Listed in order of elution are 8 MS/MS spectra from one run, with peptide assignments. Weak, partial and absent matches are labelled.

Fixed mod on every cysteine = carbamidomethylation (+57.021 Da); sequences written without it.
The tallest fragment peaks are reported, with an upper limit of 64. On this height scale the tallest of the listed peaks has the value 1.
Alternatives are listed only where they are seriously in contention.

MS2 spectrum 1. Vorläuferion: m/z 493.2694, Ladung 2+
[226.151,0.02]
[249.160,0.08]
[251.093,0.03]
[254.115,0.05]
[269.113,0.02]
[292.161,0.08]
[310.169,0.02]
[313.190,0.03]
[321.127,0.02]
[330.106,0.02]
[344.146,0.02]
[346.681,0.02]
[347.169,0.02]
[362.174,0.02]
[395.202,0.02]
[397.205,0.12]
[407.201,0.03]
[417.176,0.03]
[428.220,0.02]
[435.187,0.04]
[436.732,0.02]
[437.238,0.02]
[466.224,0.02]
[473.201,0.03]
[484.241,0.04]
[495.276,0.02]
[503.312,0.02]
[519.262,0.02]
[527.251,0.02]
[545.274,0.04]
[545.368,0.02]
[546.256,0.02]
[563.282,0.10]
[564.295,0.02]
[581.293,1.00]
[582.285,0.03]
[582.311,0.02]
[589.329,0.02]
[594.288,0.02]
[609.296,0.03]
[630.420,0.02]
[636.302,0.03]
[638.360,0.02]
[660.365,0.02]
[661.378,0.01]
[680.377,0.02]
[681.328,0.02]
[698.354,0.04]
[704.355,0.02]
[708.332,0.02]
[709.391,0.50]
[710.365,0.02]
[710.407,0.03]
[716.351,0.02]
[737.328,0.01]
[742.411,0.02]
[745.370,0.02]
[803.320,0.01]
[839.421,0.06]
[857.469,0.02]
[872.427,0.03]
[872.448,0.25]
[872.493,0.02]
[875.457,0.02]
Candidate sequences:
1. LYKPSSYK, very high, 99%
PTMs: none
Protein's organism: Candidatus Lokiarchaeum
Peak annotations: a2 249.160; y6-NH3^2+ 346.681; y3 397.205; y7-NH3^2+ 428.220; PSSY internal 435.187; y7^2+ 436.732; y7^2+ 13C 437.238; y4-H2O 466.224; y4 484.241; y5-H2O 563.282; y5 581.293; b5 589.329; y6 709.391; b7 839.421; y7 872.448

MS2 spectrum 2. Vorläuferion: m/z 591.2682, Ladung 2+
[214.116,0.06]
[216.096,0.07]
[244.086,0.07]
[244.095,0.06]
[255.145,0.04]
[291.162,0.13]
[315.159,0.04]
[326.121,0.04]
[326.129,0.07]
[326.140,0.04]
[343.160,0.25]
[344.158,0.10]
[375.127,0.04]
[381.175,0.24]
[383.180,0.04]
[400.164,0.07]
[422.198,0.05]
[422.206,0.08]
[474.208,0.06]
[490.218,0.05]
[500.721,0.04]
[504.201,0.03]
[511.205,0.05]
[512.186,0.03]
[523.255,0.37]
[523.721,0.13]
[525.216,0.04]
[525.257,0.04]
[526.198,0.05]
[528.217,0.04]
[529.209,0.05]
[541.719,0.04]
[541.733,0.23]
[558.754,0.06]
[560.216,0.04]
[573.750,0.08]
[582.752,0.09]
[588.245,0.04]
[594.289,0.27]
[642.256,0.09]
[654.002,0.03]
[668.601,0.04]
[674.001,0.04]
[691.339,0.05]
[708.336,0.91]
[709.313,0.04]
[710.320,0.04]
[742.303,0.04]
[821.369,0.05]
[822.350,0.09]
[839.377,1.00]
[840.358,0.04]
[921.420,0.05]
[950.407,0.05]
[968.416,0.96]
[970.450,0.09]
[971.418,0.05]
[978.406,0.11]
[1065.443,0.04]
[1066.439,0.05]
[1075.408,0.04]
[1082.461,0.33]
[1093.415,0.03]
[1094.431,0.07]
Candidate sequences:
1. VNEMNATMGSK, very high, 99%
PTMs: none
Protein's organism: Candidatus Lokiarchaeum
Peak annotations: b2 214.116; y3 291.162; b3-NH3 326.140; b3 343.160; y4 422.206; b4 474.208; y5 523.255; y10^2+ 541.733; p-NH3^2+ 582.752; b5 588.245; y6 594.289; b6-NH3 642.256; y7 708.336; y8-H2O 821.369; y8-NH3 822.350; y8 839.377; y9-H2O 950.407; y9 968.416; y10-NH3 1065.443; y10 1082.461

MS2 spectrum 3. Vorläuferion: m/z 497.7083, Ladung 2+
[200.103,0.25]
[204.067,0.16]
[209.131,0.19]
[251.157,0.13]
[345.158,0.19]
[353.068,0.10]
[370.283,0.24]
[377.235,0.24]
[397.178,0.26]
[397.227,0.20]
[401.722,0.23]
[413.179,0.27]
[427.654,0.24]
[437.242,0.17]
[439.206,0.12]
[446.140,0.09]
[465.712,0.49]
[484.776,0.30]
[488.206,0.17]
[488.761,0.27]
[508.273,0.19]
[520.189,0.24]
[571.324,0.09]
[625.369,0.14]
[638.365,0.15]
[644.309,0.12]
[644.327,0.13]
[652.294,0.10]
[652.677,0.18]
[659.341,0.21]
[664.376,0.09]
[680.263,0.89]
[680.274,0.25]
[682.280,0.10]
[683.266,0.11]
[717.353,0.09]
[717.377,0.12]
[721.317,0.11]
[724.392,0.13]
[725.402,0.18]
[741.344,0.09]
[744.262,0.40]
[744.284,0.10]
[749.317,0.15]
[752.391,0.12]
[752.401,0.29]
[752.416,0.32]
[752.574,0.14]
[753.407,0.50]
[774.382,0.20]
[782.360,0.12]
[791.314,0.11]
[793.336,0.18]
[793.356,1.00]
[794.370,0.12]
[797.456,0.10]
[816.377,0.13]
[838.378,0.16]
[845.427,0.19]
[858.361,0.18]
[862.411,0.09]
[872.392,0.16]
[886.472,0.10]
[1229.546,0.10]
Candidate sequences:
1. HLCMM(ox)MR, very low, 25%
2. HLCMMM(ox)R, very low, 20%
3. HLCM(ox)MMR, very low, 15%
The site of the modification is ambiguous.
Peak annotations, taking the likeliest candidate: p-CH4SO^2+ 465.712; y5-CH4SO 680.263; y5 744.262; y6-CH4SO 793.356

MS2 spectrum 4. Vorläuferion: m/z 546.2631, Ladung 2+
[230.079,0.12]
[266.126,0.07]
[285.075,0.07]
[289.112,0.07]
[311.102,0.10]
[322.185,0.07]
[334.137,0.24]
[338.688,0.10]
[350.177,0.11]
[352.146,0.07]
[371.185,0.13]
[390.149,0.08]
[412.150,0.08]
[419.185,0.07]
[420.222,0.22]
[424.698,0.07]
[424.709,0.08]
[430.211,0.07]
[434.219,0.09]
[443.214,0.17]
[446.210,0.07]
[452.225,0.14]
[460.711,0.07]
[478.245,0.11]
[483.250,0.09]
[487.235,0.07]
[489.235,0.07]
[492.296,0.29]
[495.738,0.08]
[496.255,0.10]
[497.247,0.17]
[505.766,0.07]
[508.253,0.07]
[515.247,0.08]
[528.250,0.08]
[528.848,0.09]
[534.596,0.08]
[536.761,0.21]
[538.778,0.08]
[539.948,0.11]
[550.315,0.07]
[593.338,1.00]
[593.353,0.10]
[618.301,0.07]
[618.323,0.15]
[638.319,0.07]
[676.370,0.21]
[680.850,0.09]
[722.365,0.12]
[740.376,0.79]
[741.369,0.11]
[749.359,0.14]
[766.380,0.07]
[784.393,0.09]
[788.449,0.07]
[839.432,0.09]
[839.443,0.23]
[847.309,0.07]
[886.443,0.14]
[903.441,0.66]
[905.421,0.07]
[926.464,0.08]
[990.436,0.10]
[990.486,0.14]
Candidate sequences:
1. TSYM(ox)TGIFR, very high, 99%
PTMs: oxidation on M4
Protein's organism: Candidatus Lokiarchaeum
Peak annotations: y2 322.185; b3-H2O 334.137; b3 352.146; y7-CH4SO^2+ 420.222; y7-H2O^2+ 443.214; y7^2+ 452.225; y8-NH3^2+ 487.235; y4 492.296; y8^2+ 495.738; y5 593.338; y6-H2O 722.365; y6 740.376; y7-CH4SO 839.443; y7 903.441; y8 990.486

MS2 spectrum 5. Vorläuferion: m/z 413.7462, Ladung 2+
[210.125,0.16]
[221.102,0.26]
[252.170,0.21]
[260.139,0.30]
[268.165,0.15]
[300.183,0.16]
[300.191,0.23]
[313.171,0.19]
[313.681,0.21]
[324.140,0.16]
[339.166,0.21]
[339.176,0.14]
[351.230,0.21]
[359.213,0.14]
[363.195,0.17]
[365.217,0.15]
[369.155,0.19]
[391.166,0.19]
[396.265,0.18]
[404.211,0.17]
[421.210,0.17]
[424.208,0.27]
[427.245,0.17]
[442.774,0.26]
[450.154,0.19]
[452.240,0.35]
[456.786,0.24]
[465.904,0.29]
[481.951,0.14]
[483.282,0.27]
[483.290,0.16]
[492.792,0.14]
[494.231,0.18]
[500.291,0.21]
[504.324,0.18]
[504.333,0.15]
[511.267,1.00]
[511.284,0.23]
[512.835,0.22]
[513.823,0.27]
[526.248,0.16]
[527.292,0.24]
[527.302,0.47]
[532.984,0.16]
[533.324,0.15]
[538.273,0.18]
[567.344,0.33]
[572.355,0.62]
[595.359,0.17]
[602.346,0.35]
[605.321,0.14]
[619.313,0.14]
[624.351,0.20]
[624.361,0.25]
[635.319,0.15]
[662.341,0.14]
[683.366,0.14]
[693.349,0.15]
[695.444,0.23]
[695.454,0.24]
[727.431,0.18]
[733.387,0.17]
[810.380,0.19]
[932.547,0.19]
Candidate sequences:
1. MKPGIPIA, high, 90%
PTMs: none
Protein's organism: Candidatus Lokiarchaeum
Peak annotations: b2 260.139; y3 300.191; b5 527.302; y6 567.344; b6 624.351; y7 695.444

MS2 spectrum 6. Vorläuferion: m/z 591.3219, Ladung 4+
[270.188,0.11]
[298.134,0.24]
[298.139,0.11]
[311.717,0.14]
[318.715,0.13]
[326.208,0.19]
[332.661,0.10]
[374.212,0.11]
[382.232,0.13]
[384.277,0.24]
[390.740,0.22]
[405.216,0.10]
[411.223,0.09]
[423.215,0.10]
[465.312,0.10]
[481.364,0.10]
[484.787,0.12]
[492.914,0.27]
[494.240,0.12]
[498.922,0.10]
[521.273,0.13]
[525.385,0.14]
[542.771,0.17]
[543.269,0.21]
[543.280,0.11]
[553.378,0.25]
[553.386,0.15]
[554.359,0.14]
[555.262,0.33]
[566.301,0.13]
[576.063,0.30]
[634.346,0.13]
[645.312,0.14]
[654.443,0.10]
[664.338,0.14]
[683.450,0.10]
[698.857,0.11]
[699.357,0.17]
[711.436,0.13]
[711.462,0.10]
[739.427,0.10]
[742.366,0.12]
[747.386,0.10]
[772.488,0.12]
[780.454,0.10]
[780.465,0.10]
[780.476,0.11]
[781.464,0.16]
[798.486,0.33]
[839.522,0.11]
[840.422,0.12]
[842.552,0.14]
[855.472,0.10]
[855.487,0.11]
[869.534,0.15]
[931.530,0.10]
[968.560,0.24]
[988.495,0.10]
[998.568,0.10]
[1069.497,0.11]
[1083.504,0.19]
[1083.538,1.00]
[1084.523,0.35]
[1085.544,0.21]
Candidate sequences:
1. RIIVATGSAPAEIPAFNVDHQR, high, 90%
PTMs: none
Protein's organism: Candidatus Lokiarchaeum
Peak annotations: b2 270.188; PAE internal 298.139; b6-H2O^2+ 318.715; b8-H2O^2+ 390.740; PAEI internal 411.223; y3-NH3 423.215; b4-NH3 465.312; b5 553.378; y4 555.262; y12^2+ 698.857; y12^2+ 13C 699.357; b7 711.462; y13^2+ 747.386; b8-H2O 780.476; b8-NH3 781.464; b8 798.486; b9 869.534; y9 1083.538

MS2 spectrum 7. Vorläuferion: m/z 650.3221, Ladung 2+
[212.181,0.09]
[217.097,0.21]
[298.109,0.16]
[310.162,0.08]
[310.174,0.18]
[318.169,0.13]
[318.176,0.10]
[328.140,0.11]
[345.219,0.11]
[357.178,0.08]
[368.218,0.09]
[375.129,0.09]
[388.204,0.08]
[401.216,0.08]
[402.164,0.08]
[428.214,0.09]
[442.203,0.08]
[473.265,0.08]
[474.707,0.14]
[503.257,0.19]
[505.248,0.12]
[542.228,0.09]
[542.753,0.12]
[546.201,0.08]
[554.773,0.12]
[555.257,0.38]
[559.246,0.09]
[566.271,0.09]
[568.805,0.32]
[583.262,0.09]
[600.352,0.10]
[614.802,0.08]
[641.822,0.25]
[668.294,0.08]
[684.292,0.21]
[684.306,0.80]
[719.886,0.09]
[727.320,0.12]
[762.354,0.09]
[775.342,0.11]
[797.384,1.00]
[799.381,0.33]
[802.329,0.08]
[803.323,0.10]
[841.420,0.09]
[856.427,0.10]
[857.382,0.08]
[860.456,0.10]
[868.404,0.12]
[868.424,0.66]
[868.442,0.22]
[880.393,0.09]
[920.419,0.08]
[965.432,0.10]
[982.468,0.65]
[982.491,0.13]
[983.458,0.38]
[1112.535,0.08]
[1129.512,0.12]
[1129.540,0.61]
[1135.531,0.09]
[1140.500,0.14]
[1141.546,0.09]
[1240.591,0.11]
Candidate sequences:
1. AVFNALENMYK, very high, 99%
PTMs: none
Protein's organism: Candidatus Lokiarchaeum
Peak annotations: y2 310.174; b3 318.176; LEN internal 357.178; NALE internal 428.214; b5 503.257; y4 555.257; y10^2+ 614.802; p-NH3^2+ 641.822; y5 684.306; y6 797.384; b8-H2O 841.420; y7 868.424; y8-NH3 965.432; y8 982.468; y9 1129.540; b10-H2O 1135.531

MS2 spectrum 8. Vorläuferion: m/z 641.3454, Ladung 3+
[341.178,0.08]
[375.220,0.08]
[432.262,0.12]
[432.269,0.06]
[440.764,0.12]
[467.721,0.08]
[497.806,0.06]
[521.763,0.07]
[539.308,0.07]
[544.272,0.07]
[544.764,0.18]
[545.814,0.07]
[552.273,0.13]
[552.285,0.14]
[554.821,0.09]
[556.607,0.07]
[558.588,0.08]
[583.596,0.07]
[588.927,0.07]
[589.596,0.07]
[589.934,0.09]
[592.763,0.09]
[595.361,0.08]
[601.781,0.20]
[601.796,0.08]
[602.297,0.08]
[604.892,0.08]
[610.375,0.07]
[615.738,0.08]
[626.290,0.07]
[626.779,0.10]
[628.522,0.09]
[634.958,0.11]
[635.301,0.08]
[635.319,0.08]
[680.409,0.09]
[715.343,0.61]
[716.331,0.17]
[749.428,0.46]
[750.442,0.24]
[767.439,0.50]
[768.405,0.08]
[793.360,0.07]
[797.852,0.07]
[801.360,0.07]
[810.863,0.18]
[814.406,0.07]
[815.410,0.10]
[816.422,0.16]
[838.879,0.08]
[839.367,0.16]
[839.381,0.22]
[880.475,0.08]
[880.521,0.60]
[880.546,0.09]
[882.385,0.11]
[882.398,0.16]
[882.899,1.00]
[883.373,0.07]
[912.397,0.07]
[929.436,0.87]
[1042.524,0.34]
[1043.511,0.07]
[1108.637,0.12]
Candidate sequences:
1. IREPIASIIDVYNQYK, high, 90%
PTMs: none
Protein's organism: Candidatus Lokiarchaeum
Peak annotations: b7-H2O^2+ 375.220; b8^2+ 440.764; y8^2+ 521.763; b10-H2O^2+ 545.814; y4 552.273; b10^2+ 554.821; b6 680.409; y5 715.343; b7-H2O 749.428; b7 767.439; y6 814.406; b8 880.521; y7-NH3 912.397; y7 929.436; y8 1042.524; b10 1108.637

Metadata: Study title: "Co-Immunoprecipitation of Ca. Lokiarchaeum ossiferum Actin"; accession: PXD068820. The sample was taken from Candidatus Lokiarchaeum ossiferum. Sample conditions: material: formaldehyde-crosslinked cell lysate; treatment: anti-Lokiactin antibody pull-down; extract: immunoprecipitation, on-bead digest. The protease here was trypsin. The spectra were recorded on timsTOF HT.